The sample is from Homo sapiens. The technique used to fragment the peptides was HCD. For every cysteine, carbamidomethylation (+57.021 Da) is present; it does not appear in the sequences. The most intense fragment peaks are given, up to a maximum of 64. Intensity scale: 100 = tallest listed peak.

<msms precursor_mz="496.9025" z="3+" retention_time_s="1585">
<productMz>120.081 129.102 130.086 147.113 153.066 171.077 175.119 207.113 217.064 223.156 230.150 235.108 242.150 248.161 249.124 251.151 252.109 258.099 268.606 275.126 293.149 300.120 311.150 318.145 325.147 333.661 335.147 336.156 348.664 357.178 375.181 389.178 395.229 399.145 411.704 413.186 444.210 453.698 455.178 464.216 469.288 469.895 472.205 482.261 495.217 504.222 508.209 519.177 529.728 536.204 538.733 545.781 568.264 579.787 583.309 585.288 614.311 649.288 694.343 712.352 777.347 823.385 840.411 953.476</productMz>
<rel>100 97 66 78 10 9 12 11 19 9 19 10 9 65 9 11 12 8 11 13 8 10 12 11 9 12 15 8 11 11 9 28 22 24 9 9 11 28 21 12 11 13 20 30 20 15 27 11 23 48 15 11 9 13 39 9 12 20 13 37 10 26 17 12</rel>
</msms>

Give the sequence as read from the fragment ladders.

The 3+ precursor at m/z 496.9025 corresponds to a neutral mass of 1487.686 Da.

Beginning at water plus a proton (19.018), read the y ions from the C-terminus:
y1 147.113: +128.095 = K
y2 248.161: +101.048 = T
y3 395.229: +147.068 = F
y4 482.261: +87.032 = S
y5 583.309: +101.048 = T
y6 712.352: +129.043 = E
y7 840.411: +128.059 = Q
The whole peptide (MH+) lies 648.28 above the last y ion, matching an unresolved gap

The b-ion series, read from the N-terminus, with a start of 1.007 (one proton):
b 399.145: +398.138 = an unresolved gap
b 536.204: +137.059 = H
b 649.288: +113.084 = L/I
b 777.347: +128.059 = Q

Together the steps give {398.138}HLQETSFTK, with each open stretch written as its mass. L = Leu or Ile.

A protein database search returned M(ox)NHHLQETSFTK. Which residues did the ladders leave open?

The gap of 398.138 is M(ox)NH, calculated 398.137.
Calculated mass 1487.683 Da; observed 1487.686 Da.

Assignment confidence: 99%
Assigned peaks: 120.081 = immonium F; 129.102 = y1-H2O; 130.086 = y1-NH3; 147.113 = y1; 207.113 = internal SF-CO; 223.156 = internal HL-CO; 230.150 = y2-H2O; 235.108 = internal SF; 242.150 = internal LQ; 248.161 = y2; 249.124 = internal FT; 251.151 = internal HL; 252.109 = internal NH; 268.606 = b4 2+; 275.126 = internal HH; 318.145 = internal TSF-H2O; 325.147 = b5 2+; 335.147 = b3-CH4SO; 336.156 = internal TSF; 389.178 = b6 2+; 395.229 = y3; 399.145 = b3; 411.704 = y7-H2O 2+; 453.698 = b7 2+; 472.205 = b4-CH4SO; 482.261 = y4; 495.217 = b8-H2O 2+; 504.222 = b8 2+; 508.209 = a4; 519.177 = b4-NH3; 536.204 = b4; 538.733 = b9-H2O 2+; 545.781 = y9 2+; 583.309 = y5; 585.288 = b5-CH4SO; 614.311 = y10 2+; 649.288 = b5; 694.343 = y6-H2O; 712.352 = y6; 777.347 = b6; 823.385 = y7-NH3; 840.411 = y7